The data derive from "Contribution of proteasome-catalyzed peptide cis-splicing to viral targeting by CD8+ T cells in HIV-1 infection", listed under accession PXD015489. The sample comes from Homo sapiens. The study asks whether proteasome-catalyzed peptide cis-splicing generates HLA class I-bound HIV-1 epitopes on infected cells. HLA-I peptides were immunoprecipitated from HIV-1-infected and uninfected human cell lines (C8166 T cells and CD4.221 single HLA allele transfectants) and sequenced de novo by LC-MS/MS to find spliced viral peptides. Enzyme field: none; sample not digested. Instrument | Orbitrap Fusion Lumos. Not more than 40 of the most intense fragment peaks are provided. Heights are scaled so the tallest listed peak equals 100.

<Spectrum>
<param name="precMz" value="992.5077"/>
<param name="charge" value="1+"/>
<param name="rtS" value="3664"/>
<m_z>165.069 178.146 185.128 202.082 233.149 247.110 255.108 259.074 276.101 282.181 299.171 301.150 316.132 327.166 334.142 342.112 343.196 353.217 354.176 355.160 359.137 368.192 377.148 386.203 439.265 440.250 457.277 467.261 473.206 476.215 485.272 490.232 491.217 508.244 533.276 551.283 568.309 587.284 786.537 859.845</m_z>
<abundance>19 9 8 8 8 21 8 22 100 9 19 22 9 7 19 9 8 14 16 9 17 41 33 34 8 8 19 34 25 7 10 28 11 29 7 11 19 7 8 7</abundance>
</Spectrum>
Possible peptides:
* LANSVM(ox)QTL, confident, 99%
Mods: oxidation on M6 | Formula: C41H73N11O15S | Calculated monoisotopic mass: 991.5008 Da | Mass error: -0.4 ppm | Matched intensity: 53% | From protein: Fanconi anemia group I protein (FANCI, Q9NVI1) | Taxon: Homo sapiens
Annotation: b2 185.128; y2 233.149; b3 299.171; int(NSV) 301.150; int(SVM(ox)-18) 316.132; int(SVM(ox)) 334.142; y3-18 343.196; int(M(ox)QT-18) 359.137; b4-18 368.192; int(M(ox)QT) 377.148; b4 386.203; a5 457.277; b5-18 467.261; int(VM(ox)QT) 476.215; b5 485.272; y4-18 490.232; y4-17 491.217; y4 508.244; b6-64 568.309